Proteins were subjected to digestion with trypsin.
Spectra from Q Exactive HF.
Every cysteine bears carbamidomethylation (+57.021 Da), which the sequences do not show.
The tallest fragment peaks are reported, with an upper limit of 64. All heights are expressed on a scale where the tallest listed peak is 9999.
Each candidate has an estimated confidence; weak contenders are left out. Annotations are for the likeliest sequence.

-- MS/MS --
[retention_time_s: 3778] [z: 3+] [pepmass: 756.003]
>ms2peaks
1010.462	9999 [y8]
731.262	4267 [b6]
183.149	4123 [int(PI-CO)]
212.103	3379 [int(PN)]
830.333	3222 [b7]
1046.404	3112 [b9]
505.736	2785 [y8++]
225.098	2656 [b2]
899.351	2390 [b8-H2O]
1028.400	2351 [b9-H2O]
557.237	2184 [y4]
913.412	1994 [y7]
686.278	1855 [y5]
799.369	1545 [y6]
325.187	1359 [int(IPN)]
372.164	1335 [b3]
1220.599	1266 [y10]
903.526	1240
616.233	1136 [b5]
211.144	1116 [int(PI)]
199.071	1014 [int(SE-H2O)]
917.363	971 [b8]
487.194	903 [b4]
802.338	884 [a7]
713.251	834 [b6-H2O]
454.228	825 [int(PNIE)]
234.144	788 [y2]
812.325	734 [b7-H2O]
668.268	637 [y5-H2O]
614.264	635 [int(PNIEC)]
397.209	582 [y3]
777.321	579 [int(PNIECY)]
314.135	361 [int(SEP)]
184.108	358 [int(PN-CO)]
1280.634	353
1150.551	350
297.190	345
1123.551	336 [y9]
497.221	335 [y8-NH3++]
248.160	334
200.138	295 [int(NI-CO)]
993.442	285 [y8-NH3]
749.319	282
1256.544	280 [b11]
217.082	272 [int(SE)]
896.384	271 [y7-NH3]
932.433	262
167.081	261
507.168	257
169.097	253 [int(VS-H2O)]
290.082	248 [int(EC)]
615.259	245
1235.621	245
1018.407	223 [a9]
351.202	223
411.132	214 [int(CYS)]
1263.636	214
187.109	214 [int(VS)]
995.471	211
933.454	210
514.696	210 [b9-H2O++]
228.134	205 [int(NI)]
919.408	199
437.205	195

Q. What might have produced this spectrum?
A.
  SHFDEDVSEPIPNIECYSK - 99%

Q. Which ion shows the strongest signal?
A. The m/z 1010.462 peak is y8, meaning the last 8 residues (PNIECYSK), charge 1+.

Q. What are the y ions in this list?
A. y2, y3, y4, y5, y6, y7, y8, y9 and y10.

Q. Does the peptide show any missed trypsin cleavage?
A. No missed sites.

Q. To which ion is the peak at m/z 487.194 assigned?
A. For m/z 487.194, the assignment is b4: the first 4 residues (SHFD), charge 1+.